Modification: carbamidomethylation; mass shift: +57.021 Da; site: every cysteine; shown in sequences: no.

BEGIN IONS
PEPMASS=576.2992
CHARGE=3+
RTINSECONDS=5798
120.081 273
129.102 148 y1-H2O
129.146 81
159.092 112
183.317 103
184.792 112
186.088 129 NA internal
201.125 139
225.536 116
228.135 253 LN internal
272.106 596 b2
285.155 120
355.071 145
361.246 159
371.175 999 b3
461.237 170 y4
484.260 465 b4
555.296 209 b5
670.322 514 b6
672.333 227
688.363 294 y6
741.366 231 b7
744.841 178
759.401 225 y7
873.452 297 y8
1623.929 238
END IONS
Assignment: (+26)-MNVLADALNAINNAEK 0.90
Modified residues: an acetaldehyde adduct on the N-terminus
Precursor error: +2.2 ppm
Explained intensity: 69%
Backbone bonds with an ion: 10 of 15
Measured neutral mass: 1725.876 Da
Stretches of unproven order: M1-N2, I11-N12, N13-K16

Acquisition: Proteins were proteolysed with trypsin. Spectra were acquired by HCD fragmentation.